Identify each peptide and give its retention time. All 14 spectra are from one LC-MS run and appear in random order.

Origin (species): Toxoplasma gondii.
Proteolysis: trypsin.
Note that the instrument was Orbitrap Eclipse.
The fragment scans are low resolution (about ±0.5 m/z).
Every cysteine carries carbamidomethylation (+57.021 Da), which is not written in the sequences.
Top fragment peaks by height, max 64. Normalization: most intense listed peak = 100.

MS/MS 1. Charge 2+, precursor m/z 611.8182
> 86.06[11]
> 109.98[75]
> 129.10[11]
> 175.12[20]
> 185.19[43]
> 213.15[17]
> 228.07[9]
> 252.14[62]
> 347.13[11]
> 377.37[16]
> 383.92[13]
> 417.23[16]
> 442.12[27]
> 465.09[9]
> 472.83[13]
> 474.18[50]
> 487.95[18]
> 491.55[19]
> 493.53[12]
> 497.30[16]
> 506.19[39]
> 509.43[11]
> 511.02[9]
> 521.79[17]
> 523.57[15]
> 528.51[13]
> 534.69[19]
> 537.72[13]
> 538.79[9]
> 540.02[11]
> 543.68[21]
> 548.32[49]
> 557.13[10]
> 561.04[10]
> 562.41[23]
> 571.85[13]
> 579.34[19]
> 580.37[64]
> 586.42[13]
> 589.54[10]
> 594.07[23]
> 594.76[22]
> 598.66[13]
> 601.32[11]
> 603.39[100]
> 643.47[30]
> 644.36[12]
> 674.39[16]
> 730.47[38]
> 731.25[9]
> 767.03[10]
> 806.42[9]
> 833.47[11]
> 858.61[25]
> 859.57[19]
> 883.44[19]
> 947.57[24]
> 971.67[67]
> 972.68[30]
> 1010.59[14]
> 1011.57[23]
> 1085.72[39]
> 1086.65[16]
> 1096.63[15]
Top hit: HNLQSPENKR
Probability correct: 99%
Annotation:
86.06 imm(L/I)
175.12 y1+
252.14 b2+
347.13 b3-H2O+
417.23 y3+
493.53 b4+
543.68 y9++
562.41 b5-H2O+
580.37 b5+
643.47 y5+
644.36 y5+ isotope
730.47 y6+
806.42 b7+
858.61 y7+
971.67 y8+
972.68 y8+ isotope
1085.72 y9+
1086.65 y9+ isotope
tR = 11.3 min

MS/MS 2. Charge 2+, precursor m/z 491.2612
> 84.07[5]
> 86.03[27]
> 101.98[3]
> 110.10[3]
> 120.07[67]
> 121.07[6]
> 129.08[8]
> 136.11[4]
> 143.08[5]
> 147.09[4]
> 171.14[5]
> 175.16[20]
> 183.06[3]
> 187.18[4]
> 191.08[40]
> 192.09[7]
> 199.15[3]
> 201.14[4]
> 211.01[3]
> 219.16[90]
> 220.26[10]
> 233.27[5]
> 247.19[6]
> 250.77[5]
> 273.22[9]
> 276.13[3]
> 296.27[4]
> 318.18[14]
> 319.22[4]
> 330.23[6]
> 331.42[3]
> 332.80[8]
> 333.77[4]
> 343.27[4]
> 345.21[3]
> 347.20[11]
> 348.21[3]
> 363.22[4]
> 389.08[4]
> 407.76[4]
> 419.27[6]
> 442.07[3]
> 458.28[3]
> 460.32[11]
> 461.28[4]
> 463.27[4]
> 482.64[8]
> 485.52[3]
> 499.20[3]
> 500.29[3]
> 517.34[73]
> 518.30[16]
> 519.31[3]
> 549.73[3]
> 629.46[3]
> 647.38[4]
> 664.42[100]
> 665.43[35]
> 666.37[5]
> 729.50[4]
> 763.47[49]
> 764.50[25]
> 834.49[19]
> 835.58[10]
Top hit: FAVFGLGDR
Probability correct: 99%
Annotation:
86.03 imm(L/I)
175.16 y1+
191.08 a2+
201.14 b2-H2O+
219.16 b2+
273.22 y2-NH3+
318.18 b3+
330.23 y3-NH3+
347.20 y3+
460.32 y4+
461.28 y4+ isotope
517.34 y5+
518.30 y5+ isotope
647.38 y6-NH3+
664.42 y6+
665.43 y6+ isotope
763.47 y7+
764.50 y7+ isotope
834.49 y8+
835.58 y8+ isotope
tR = 68.8 min

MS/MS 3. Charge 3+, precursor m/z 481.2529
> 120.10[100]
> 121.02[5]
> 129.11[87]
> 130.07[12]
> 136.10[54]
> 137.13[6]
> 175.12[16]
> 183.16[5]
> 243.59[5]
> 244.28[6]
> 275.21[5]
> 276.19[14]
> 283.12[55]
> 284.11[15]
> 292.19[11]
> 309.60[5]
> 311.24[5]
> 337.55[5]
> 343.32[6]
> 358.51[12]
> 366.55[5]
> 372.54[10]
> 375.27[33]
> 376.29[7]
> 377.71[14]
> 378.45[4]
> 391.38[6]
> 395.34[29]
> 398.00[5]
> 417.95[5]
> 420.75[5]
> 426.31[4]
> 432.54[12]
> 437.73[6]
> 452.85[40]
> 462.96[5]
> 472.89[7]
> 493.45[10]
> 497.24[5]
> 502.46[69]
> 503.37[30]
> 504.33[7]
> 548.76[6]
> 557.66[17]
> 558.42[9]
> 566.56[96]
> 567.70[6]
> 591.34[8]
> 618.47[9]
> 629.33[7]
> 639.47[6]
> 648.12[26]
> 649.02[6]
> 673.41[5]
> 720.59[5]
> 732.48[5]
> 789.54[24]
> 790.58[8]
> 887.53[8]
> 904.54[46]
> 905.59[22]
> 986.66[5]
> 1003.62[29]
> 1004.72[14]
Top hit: FYKVDGNDKVTR
Probability correct: 99%
Annotation:
120.10 imm(F)
136.10 imm(Y)
175.12 y1+
276.19 y2+
283.12 a2+
311.24 b2+
375.27 y3+
376.29 y3+ isotope
395.34 y7++
432.54 y11+++
452.85 y8++
493.45 y9-H2O++
502.46 y9++
503.37 y4+
504.33 y4+ isotope
566.56 y10++
618.47 y5+
648.12 y11++
732.48 y6+
789.54 y7+
790.58 y7+ isotope
904.54 y8+
905.59 y8+ isotope
1003.62 y9+
1004.72 y9+ isotope
tR = 17.1 min

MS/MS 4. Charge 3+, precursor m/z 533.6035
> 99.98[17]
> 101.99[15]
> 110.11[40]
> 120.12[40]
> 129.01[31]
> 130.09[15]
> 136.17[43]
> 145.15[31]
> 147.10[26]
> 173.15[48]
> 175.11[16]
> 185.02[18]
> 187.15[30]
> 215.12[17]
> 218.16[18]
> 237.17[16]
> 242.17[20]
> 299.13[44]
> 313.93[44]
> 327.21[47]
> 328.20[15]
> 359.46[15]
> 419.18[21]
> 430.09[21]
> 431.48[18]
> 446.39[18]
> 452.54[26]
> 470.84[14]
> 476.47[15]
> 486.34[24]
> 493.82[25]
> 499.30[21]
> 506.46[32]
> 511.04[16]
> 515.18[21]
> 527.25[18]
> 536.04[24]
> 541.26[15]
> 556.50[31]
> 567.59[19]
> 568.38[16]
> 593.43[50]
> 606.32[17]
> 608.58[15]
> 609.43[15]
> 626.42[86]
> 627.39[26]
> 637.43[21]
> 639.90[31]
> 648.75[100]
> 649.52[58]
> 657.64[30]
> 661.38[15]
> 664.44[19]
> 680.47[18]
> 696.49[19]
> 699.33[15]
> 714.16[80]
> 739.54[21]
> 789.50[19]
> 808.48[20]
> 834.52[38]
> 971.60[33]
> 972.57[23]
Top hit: ATLQDVHSQLCQAK
Probability correct: 99%
Annotation:
110.11 imm(H)
145.15 a2+
147.10 y1+
173.15 b2+
218.16 y2+
486.34 y8++
506.46 y4+
536.04 y9++
593.43 y10++
657.64 y11++
714.16 y12++
834.52 y7+
971.60 y8+
972.57 y8+ isotope
tR = 31.1 min

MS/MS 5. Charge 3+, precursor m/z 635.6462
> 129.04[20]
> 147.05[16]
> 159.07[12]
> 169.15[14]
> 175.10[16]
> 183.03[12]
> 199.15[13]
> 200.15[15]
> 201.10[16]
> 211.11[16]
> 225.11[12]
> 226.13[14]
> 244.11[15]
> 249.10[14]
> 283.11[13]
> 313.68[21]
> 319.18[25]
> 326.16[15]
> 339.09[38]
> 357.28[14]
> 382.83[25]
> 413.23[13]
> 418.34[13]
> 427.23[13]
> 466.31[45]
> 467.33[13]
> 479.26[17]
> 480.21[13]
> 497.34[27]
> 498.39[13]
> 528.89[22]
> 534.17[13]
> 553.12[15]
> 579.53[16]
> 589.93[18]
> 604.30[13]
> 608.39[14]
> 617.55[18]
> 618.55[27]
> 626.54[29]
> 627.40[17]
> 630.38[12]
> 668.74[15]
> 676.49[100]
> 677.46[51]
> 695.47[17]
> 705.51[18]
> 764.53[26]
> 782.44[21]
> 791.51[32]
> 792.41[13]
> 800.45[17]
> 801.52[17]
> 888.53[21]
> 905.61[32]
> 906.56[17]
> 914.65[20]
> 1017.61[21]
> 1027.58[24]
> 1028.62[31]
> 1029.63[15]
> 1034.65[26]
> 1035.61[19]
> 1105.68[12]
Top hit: QATPVESSAENDPIFTAK
Probability correct: 99%
Annotation:
147.05 y1+
200.15 b2+
319.18 y3+
339.09 y6++
466.31 y4+
467.33 y4+ isotope
497.34 b5+
579.53 y5+
608.39 b6-H2O+
626.54 b6+
676.49 y6+
677.46 y6+ isotope
782.44 b8-H2O+
791.51 y7+
792.41 y7+ isotope
800.45 b8+
888.53 y8-NH3+
905.61 y8+
906.56 y8+ isotope
1017.61 y9-NH3+
1034.65 y9+
1035.61 y9+ isotope
1105.68 y10+
tR = 55.1 min

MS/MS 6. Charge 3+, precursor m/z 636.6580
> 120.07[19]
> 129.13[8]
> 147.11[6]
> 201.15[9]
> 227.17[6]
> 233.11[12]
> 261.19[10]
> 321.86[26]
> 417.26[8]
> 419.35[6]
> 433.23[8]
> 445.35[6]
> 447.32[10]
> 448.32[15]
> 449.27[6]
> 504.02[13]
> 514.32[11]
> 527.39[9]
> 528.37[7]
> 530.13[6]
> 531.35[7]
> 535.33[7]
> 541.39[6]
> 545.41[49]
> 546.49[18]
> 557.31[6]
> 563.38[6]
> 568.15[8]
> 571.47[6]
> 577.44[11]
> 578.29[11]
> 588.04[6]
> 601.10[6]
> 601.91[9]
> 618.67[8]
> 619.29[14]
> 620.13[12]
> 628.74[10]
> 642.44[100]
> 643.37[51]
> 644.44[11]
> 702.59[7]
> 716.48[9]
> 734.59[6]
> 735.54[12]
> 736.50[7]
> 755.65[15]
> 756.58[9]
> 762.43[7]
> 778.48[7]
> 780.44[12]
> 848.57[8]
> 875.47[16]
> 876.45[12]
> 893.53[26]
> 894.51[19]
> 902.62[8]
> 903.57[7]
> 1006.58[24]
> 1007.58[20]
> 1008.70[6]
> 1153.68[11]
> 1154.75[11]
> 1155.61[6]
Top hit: DPLHDDSLLM[Oxidation]IPPPGFK
Probability correct: 99%
Annotation:
120.07 imm(F)
129.13 y1-H2O+
147.11 y1+
321.86 y6++
445.35 b4-H2O+
447.32 b8++
448.32 y4+
449.27 y4+ isotope
504.02 b9++
527.39 y5-H2O+
545.41 y5+
546.49 y5+ isotope
577.44 b10++
578.29 b5+
642.44 y6+
643.37 y6+ isotope
755.65 y7+
756.58 y7+ isotope
762.43 b7-H2O+
780.44 b7+
848.57 y15++
875.47 b8-H2O+
893.53 b8+
902.62 y8+
1006.58 b9+
1153.68 b10+
tR = 86.3 min

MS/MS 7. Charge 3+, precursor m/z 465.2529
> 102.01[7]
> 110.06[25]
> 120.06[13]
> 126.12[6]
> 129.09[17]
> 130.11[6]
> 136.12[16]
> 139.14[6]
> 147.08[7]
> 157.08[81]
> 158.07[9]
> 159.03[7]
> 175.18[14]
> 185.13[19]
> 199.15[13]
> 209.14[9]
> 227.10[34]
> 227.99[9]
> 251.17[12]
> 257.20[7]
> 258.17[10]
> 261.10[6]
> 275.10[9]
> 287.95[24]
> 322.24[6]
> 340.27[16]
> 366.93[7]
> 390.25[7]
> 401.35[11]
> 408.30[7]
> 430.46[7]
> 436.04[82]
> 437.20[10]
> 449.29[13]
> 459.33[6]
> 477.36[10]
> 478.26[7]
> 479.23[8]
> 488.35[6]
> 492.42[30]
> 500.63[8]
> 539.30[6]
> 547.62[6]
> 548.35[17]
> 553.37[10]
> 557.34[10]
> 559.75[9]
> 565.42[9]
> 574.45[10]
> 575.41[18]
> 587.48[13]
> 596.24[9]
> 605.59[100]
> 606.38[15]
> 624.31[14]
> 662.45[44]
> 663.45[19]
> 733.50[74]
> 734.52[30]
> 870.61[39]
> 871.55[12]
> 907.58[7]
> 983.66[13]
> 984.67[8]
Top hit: SPPELHASSSLLR
Probability correct: 99%
Annotation:
110.06 imm(H)
157.08 a2+ or y1-H2O+
175.18 y1+
185.13 b2+
366.93 b7++
401.35 y3+
436.04 y8++
459.33 parent-H2O+++
488.35 y4+
492.42 y9++
575.41 y5+
605.59 y11++
662.45 y6+
663.45 y6+ isotope
733.50 y7+
734.52 y7+ isotope
870.61 y8+
871.55 y8+ isotope
983.66 y9+
984.67 y9+ isotope
tR = 38.1 min

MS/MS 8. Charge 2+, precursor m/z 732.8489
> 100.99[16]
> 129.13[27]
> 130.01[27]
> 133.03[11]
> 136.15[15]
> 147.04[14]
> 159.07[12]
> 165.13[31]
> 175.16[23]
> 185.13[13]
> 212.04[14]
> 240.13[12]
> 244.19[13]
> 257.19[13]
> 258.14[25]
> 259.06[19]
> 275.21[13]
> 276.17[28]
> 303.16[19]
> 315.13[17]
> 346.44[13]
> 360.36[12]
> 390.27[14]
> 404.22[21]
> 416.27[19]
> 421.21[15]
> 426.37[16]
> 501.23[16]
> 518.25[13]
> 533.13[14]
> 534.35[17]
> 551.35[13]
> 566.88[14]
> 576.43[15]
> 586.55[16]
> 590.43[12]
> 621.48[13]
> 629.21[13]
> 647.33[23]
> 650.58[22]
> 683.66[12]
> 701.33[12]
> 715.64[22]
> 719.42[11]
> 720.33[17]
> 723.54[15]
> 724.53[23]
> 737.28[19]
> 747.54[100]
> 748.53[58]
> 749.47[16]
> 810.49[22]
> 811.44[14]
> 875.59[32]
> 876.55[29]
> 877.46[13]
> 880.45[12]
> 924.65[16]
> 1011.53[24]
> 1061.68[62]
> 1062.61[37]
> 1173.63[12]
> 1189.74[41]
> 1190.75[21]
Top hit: M[Oxidation]QQGEQPSFLQR
Probability correct: 99%
Annotation:
175.16 y1+
258.14 b2-H2O+
276.17 b2+
303.16 y2+
404.22 b3+
416.27 y3+
590.43 b5+
650.58 y5+ or y11-H2O++
701.33 b6-NH3+
747.54 y6+
748.53 y6+ isotope
875.59 y7+
1061.68 y9+
1062.61 y9+ isotope
1189.74 y10+
1190.75 y10+ isotope
tR = 33.8 min

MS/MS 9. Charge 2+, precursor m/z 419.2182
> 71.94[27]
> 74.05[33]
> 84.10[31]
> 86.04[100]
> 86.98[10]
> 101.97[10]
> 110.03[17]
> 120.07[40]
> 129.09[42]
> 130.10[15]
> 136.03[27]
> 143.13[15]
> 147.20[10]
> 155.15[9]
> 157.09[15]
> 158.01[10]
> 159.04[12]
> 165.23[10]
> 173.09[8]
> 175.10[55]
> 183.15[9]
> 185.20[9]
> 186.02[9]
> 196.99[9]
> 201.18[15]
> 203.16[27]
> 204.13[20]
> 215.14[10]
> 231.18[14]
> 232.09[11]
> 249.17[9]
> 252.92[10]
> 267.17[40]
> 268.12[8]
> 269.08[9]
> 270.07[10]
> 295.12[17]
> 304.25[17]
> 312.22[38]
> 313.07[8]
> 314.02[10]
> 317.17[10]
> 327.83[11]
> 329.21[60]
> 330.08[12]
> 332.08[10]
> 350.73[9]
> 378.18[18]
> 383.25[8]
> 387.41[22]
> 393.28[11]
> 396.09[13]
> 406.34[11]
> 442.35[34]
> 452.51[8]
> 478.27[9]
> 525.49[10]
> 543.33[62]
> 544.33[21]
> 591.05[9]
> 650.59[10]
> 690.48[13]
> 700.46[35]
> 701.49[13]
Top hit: M[Oxidation]FTIPGR
Probability correct: 99%
Annotation:
86.04 imm(L/I)
157.09 y1-H2O+
175.10 y1+
215.14 y2-NH3+
267.17 a2+
295.12 b2+
312.22 y3-NH3+
329.21 y3+
378.18 b3-H2O+
396.09 b3+
442.35 y4+
543.33 y5+
544.33 y5+ isotope
690.48 y6+
tR = 35.8 min

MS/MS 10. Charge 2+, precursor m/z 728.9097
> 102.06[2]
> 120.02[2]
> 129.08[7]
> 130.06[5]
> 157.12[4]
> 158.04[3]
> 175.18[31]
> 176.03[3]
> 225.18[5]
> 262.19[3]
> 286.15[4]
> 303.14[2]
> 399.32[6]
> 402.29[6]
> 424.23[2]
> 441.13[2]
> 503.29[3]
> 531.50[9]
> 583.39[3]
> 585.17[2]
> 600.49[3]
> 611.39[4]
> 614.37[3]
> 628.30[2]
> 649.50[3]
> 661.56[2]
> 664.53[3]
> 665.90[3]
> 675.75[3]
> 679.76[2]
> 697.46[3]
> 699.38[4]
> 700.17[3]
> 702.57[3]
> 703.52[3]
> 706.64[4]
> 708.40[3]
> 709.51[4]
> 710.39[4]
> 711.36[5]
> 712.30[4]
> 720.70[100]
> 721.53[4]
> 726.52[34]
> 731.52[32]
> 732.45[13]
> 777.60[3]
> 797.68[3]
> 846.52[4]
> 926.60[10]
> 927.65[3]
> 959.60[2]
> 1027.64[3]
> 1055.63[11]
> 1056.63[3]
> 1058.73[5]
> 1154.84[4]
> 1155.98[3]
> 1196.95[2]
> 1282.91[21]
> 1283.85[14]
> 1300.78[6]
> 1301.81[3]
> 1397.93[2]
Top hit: RLEVIDAEEVKR
Probability correct: 99%
Annotation:
157.12 y1-H2O+
175.18 y1+
399.32 b3+
402.29 y3+
531.50 y4+
583.39 a5+
611.39 b5+
708.40 b6-H2O+
709.51 b6-NH3+
726.52 b6+
731.52 y6+
732.45 y6+ isotope
797.68 b7+
846.52 y7+
926.60 b8+
927.65 b8+ isotope
959.60 y8+
1027.64 a9+
1055.63 b9+
1056.63 b9+ isotope
1058.73 y9+
1154.84 b10+
1155.98 b10+ isotope
1282.91 b11+
1283.85 b11+ isotope
1300.78 y11+
1301.81 y11+ isotope
tR = 28.4 min

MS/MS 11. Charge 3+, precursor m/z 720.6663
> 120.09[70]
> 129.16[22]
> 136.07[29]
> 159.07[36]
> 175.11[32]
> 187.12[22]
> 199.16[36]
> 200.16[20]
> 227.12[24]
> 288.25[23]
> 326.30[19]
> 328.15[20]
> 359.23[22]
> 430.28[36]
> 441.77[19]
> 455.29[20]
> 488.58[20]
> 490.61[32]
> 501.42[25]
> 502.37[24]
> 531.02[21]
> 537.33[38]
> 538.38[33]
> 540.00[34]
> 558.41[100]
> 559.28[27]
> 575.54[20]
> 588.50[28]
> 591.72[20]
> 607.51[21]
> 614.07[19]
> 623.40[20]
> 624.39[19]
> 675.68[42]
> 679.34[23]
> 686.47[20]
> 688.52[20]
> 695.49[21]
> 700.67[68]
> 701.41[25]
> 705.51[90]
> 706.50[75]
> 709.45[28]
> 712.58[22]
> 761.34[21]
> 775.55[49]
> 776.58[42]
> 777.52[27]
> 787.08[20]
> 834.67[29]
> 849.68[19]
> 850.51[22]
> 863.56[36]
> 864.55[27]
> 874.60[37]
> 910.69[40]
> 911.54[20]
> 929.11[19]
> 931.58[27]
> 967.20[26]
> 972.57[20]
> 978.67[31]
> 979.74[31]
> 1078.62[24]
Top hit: GEENDDTPGGPLDSAFGAAALR
Probability correct: 99%
Annotation:
120.09 imm(F)
159.07 a2+
175.11 y1+
187.12 b2+
288.25 y2+
359.23 y3+
430.28 y4+ or b4+
501.42 y5+
558.41 y6+
559.28 y6+ isotope
591.72 b12++
623.40 y13++
688.52 y7-NH3+
700.67 y15++
705.51 y7+
761.34 b7+
863.56 y9+
972.57 b10+
978.67 y10+
tR = 77.9 min

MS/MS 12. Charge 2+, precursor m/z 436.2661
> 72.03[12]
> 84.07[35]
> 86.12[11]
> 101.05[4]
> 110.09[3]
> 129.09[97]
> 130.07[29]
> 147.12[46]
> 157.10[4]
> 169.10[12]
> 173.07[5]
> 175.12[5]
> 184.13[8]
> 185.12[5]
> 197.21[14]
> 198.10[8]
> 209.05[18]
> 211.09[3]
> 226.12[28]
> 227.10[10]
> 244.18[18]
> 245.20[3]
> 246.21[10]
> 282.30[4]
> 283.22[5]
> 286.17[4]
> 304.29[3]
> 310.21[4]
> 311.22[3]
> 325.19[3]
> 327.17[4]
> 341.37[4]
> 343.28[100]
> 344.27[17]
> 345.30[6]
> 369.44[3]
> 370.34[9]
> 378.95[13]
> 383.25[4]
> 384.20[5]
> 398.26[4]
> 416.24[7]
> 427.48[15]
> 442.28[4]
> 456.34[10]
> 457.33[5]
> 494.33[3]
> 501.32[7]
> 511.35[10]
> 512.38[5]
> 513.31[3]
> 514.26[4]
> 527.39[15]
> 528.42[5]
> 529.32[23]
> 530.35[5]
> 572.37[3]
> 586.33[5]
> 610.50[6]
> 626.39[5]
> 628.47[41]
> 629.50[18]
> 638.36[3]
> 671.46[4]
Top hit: DKTAIPVK
Probability correct: 99%
Annotation:
72.03 imm(V)
86.12 imm(L/I)
129.09 y1-H2O+
147.12 y1+
226.12 b2-H2O+
244.18 b2+
246.21 y2+
327.17 b3-H2O+
343.28 y3+
378.95 y7++
398.26 b4-H2O+
416.24 b4+
427.48 parent-H2O++
456.34 y4+
501.32 a5+
511.35 b5-H2O+
527.39 y5+
528.42 y5+ isotope
529.32 b5+
530.35 b5+ isotope
610.50 y6-H2O+
626.39 b6+
628.47 y6+
629.50 y6+ isotope
tR = 15.1 min

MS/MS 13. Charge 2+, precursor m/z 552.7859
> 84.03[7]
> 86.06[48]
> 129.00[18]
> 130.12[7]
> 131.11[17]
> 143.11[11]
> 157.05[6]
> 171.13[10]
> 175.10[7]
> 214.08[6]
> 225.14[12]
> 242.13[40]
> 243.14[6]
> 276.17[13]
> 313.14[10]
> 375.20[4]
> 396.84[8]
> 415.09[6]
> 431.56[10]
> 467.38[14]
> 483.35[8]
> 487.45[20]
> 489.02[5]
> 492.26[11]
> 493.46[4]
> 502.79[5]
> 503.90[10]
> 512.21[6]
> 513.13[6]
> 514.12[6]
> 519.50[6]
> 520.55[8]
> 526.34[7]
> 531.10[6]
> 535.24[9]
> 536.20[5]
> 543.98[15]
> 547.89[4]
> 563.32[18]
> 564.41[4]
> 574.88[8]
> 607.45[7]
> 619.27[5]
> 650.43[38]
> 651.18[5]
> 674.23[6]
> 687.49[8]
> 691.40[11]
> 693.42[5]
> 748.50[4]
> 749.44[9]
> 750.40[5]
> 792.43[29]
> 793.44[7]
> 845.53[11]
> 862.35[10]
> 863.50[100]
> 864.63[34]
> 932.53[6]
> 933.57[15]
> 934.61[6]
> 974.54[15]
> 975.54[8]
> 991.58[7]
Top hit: IQATQASETR
Probability correct: 99%
Annotation:
157.05 y1-H2O+
175.10 y1+
225.14 b2-NH3+
242.13 b2+
276.17 y2+
313.14 b3+
396.84 y7++
487.45 y9-H2O++
492.26 y4+
493.46 y4+ isotope
543.98 parent-H2O++
563.32 y5+
564.41 y5+ isotope
691.40 y6+
792.43 y7+
793.44 y7+ isotope
845.53 y8-H2O+
863.50 y8+
864.63 y8+ isotope
974.54 y9-NH3+
975.54 y9-NH3+ isotope
991.58 y9+
tR = 12.9 min

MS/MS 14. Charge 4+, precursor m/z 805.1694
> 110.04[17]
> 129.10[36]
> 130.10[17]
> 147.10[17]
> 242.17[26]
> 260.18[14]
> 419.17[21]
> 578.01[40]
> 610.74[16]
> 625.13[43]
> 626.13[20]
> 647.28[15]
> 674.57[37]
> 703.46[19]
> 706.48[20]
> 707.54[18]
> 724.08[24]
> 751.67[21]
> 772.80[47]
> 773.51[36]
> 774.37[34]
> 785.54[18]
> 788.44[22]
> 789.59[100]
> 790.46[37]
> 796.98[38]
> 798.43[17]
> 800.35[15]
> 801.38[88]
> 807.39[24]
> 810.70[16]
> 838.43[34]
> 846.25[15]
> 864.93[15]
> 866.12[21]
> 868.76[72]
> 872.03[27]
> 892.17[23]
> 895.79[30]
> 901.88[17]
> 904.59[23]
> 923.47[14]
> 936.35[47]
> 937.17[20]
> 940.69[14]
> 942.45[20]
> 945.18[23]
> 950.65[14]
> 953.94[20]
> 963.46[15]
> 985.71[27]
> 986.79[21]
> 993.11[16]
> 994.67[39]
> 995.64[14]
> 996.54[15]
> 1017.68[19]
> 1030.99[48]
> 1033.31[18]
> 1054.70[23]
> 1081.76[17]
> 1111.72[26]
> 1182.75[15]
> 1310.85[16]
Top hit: KLEQQVEQQHVVIDM[Oxidation]LEHDLTTANAALK
Probability correct: 99%
Annotation:
110.04 imm(H)
129.10 y1-H2O+
147.10 y1+
242.17 b2+ or y2-H2O+
260.18 y2+
578.01 y11++
625.13 b10++
674.57 b11++
703.46 y19+++
724.08 b12++
772.80 y14++
789.59 y8+
790.46 y8+ isotope
810.70 b20+++
838.43 b14++
864.93 y23+++
936.35 y17++
963.46 b25+++
985.71 y18++
993.11 y26+++
1017.68 y10+
1030.99 y27+++
1111.72 b9+
tR = 80.3 min